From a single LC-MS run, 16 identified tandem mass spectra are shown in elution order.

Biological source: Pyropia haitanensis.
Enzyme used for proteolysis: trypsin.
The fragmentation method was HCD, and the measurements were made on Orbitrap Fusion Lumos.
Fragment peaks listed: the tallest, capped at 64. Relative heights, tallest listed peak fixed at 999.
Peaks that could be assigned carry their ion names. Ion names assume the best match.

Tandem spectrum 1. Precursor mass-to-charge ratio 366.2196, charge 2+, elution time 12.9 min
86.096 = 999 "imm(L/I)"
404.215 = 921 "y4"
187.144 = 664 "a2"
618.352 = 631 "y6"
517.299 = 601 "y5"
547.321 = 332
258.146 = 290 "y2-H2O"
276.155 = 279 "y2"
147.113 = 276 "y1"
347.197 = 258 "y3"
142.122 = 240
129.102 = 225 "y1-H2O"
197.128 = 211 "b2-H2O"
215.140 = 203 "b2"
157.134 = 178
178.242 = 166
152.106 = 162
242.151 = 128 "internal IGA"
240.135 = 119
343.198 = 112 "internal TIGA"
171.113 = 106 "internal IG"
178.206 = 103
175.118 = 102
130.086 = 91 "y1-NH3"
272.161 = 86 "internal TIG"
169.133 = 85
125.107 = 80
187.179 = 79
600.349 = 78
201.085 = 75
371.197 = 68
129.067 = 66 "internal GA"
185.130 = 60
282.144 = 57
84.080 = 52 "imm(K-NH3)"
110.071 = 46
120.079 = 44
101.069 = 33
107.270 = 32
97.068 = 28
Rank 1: LTIGAEK
Probability: 99%
Molecular formula: C32H58N8O11 | Mass error: +2.9 ppm | Bond coverage: 6 of 6 | Order not shown by the fragments: none

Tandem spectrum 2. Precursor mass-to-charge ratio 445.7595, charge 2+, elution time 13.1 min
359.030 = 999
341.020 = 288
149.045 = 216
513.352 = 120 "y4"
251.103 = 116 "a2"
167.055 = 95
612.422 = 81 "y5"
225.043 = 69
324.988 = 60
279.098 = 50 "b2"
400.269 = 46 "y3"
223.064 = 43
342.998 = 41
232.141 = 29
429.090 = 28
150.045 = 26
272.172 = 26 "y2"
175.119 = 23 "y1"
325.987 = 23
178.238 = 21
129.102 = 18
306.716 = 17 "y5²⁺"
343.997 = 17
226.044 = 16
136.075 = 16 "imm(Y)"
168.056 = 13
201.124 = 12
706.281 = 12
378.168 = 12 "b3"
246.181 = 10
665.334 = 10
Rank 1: DYVLKPR
Probability: 99%
Molecular formula: C41H67N11O11 | Mass error: +2.6 ppm | Bond coverage: 5 of 6 | Order not shown by the fragments: D1-Y2

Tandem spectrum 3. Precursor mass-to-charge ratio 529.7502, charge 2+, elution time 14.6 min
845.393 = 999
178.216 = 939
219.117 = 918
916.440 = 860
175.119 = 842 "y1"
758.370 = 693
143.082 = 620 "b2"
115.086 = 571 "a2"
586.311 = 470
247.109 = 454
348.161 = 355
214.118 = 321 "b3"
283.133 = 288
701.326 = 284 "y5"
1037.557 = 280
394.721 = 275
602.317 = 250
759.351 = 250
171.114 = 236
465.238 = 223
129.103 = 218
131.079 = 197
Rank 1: AAASGDFYTR
Probability: 90%
Molecular formula: C46H67N13O16 | Mass error: +2.8 ppm | Bond coverage: 4 of 9 | Order not shown by the fragments: S4-G5, D6-T9

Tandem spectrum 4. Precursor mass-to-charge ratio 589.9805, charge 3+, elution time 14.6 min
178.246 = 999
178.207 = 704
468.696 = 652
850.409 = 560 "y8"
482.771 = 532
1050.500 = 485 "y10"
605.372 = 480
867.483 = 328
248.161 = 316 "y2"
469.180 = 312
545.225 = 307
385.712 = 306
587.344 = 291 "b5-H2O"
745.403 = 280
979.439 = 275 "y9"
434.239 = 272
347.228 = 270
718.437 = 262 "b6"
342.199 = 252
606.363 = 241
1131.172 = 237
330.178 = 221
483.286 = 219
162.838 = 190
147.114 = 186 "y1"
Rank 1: RHIPTIAESDETVATK
Probability: 90%
Molecular formula: C75H126N22O27 | Mass error: +1.9 ppm | Bond coverage: 5 of 15 | Order not shown by the fragments: R1-I6, S9-A14

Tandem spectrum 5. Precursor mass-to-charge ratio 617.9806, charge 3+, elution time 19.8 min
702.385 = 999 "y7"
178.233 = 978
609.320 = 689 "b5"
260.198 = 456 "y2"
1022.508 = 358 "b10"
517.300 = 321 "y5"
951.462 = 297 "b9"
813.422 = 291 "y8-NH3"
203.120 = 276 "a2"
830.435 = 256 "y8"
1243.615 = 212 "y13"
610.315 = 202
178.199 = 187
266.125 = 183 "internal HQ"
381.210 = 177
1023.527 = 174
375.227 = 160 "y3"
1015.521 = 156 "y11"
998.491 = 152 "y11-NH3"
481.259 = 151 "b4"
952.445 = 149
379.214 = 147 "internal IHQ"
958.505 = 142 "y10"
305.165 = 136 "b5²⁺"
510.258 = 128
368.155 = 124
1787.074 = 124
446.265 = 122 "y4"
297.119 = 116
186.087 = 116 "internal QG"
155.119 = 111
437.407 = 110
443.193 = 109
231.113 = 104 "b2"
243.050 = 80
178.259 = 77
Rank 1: VMIHQPMGGAQGQAADIK
Probability: 99%
Molecular formula: C78H130N24O24S2 | Mass error: +3.7 ppm | Bond coverage: 12 of 17 | Order not shown by the fragments: V1-M2, I3-H4, P6-M7, G12-Q13, I17-K18

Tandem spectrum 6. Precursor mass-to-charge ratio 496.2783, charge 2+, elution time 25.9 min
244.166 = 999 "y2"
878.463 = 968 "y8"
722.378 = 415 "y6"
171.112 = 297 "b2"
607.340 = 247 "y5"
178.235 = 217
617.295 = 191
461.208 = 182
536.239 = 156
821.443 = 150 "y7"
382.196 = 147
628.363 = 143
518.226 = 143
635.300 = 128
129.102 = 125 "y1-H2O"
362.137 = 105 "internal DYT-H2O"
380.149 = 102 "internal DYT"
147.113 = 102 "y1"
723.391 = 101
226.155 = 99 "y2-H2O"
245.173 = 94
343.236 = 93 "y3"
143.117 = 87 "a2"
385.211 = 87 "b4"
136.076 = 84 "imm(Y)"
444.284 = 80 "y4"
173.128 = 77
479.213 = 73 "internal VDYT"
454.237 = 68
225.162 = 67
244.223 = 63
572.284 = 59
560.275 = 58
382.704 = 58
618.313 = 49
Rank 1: IGVDYTVPK
Probability: 99%
Molecular formula: C46H74N10O14 | Mass error: +3.5 ppm | Bond coverage: 8 of 8 | Order not shown by the fragments: none

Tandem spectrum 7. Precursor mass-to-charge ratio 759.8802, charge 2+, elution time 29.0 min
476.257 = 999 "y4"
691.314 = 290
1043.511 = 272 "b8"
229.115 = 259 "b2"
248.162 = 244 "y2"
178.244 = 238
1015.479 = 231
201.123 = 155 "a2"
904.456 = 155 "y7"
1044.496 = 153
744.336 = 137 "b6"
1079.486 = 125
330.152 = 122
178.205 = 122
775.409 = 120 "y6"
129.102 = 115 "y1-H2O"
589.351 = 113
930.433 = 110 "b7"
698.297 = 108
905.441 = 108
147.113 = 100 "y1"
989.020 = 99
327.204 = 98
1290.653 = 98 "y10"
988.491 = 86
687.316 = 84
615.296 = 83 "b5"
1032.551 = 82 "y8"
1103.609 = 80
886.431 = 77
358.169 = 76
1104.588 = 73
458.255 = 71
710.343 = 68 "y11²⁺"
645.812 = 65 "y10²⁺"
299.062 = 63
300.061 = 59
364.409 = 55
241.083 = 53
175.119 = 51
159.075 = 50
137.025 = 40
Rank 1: VEEEKEWIPMTK
Probability: 99%
Molecular formula: C68H107N15O22S | Mass error: +1.5 ppm | Bond coverage: 9 of 11 | Order not shown by the fragments: P9-M10

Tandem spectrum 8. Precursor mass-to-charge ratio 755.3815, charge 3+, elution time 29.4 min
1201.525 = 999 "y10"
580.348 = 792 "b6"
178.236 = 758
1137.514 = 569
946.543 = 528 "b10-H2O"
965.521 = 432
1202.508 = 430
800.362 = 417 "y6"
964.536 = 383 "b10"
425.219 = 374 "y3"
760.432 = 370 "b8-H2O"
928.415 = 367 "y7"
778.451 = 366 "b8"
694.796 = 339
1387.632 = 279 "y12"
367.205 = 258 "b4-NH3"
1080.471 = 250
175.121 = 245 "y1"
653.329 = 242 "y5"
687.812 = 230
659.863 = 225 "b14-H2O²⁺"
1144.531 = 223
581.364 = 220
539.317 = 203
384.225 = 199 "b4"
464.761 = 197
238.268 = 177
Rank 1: KPSAPVPTVSVGDTQM(ox)DIYSR
Probability: 99%
Molecular formula: C97H158N26O34S | Mass error: +3.2 ppm | Bond coverage: 11 of 20 | Order not shown by the fragments: K1-A4, P5-V6, P7-T8, G12-T14, D17-I18, Y19-S20

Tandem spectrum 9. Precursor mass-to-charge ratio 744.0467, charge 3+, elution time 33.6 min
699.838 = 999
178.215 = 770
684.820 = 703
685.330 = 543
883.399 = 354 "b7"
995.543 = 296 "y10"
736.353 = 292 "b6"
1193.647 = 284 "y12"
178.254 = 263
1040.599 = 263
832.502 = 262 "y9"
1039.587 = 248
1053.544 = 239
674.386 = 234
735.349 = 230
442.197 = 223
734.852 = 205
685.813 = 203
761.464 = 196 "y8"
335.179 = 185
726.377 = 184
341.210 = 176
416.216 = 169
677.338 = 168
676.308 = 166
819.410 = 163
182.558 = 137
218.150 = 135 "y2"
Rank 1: FPYVTQM(ox)PGPTYASSAIGKAK
Probability: 90%
Molecular formula: C102H156N24O30S | Mass error: +1.9 ppm | Bond coverage: 7 of 20 | Order not shown by the fragments: F1-Q6, P8-G9, P10-T11, S14-K19, A20-K21

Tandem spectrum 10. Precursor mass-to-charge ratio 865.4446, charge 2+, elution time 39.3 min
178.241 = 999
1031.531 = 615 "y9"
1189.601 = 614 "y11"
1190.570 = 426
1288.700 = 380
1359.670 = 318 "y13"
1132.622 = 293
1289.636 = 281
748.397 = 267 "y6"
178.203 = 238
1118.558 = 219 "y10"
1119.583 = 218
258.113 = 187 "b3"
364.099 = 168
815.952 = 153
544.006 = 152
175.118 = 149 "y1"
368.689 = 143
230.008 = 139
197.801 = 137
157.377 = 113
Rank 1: ADALAVASPADAEPLYR
Probability: 90%
Molecular formula: C76H120N20O26 | Mass error: +3.7 ppm | Bond coverage: 7 of 16 | Order not shown by the fragments: A1-A3, A5-V6, P9-D11, A12-Y16

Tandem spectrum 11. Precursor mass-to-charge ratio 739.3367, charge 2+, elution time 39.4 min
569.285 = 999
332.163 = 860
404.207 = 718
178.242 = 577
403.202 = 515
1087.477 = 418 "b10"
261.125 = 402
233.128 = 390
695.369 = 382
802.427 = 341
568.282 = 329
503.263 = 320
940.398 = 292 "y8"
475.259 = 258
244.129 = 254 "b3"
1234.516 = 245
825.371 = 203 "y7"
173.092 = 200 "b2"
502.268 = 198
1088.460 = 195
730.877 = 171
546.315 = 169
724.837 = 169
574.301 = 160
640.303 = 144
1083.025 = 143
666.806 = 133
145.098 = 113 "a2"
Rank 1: TAAFFDAYEAESR
Probability: 90%
Molecular formula: C66H92N16O23 | Mass error: +4.5 ppm | Bond coverage: 5 of 12 | Order not shown by the fragments: T1-A2, A7-A10, E11-R13

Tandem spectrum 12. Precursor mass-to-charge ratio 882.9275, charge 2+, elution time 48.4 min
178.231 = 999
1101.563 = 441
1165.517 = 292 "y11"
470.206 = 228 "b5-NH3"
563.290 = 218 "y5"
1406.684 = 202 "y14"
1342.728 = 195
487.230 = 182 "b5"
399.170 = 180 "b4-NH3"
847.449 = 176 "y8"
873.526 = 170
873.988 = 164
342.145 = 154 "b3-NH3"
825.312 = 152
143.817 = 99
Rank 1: NPFGALGNM(ox)GNIMDAVK
Probability: 90%
Molecular formula: C75H121N21O24S2 | Mass error: +3.9 ppm | Bond coverage: 5 of 16 | Order not shown by the fragments: N1-F3, G4-A5, G7-M9, G10-I12, M13-K17

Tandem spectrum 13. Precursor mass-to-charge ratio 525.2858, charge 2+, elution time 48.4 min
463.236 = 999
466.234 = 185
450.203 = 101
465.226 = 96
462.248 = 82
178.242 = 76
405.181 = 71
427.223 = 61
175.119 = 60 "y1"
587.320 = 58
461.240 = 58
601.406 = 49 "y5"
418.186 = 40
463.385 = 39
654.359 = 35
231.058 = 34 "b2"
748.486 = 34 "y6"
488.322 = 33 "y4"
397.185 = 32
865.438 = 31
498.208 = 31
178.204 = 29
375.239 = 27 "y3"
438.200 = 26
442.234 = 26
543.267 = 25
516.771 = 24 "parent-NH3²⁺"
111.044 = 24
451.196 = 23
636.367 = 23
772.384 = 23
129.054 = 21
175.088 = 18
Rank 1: DDAFLILSR
Probability: 90%
Molecular formula: C47H76N12O15 | Mass error: +1.7 ppm | Bond coverage: 6 of 8 | Order not shown by the fragments: L7-S8

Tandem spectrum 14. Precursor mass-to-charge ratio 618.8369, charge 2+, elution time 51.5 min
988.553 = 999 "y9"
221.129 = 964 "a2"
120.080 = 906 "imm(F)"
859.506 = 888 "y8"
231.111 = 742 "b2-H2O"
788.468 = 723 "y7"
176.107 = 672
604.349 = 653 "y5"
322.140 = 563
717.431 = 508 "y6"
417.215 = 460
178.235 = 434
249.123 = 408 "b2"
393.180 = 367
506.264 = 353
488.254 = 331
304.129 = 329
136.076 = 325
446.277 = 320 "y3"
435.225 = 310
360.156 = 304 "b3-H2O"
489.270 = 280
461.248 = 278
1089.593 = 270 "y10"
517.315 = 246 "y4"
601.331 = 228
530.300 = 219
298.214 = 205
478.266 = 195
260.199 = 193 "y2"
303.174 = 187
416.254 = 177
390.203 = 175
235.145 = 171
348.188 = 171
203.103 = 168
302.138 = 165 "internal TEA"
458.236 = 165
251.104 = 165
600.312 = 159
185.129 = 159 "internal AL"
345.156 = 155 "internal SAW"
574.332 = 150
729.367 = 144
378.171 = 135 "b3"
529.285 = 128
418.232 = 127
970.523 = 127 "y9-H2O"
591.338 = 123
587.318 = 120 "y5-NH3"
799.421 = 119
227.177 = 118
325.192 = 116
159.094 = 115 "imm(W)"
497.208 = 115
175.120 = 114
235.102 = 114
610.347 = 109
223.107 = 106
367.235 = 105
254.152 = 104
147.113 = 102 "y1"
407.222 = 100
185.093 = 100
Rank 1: FTEAALSAWIK
Probability: 99%
Molecular formula: C59H89N13O16 | Mass error: +3.4 ppm | Bond coverage: 10 of 10 | Order not shown by the fragments: none

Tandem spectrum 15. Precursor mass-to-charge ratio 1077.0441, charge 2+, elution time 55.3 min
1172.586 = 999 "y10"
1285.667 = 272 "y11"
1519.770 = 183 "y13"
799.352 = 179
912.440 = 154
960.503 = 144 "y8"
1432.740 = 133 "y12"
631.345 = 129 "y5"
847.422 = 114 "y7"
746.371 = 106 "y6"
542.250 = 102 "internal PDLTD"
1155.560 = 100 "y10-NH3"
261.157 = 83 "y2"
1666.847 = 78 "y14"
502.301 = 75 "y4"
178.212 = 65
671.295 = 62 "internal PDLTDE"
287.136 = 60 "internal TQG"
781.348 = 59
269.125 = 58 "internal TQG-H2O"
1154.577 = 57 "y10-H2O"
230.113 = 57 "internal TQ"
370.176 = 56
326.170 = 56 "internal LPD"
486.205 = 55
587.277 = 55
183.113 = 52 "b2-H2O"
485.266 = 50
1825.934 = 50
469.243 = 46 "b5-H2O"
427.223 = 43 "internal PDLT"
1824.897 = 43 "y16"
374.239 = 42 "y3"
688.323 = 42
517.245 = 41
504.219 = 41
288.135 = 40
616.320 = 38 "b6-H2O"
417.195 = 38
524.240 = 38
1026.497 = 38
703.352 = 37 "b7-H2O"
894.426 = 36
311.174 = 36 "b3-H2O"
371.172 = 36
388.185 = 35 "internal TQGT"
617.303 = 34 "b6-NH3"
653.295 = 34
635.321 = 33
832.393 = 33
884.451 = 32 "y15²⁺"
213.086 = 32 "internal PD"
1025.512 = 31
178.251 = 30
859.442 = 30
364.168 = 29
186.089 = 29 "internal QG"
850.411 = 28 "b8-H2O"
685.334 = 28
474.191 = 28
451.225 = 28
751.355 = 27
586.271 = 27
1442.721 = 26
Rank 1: VTQGTFSFLPDLTDEQINK
Probability: 99%
Molecular formula: C96H149N23O33 | Mass error: +2.2 ppm | Bond coverage: 14 of 18 | Order not shown by the fragments: V1-Q3, P10-D11, N18-K19

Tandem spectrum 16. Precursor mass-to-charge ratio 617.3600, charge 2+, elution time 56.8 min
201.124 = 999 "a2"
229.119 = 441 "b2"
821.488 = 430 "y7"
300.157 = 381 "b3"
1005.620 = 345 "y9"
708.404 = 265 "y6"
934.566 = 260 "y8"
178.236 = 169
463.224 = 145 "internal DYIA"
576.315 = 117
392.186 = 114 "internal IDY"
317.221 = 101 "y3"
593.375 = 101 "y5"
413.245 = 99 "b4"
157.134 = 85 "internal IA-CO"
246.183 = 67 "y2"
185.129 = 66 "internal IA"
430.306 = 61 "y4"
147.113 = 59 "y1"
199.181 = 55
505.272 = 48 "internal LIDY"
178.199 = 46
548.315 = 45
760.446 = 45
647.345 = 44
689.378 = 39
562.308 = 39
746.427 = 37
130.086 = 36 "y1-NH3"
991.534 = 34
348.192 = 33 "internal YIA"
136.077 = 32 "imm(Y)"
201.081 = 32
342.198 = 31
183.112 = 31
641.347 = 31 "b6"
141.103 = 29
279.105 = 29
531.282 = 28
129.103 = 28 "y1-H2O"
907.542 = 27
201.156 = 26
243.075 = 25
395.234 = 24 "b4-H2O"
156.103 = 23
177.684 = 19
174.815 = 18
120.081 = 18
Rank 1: DIALIDYIAVK
Probability: 99%
Molecular formula: C58H96N12O17 | Mass error: +3.1 ppm | Bond coverage: 9 of 10 | Order not shown by the fragments: D1-I2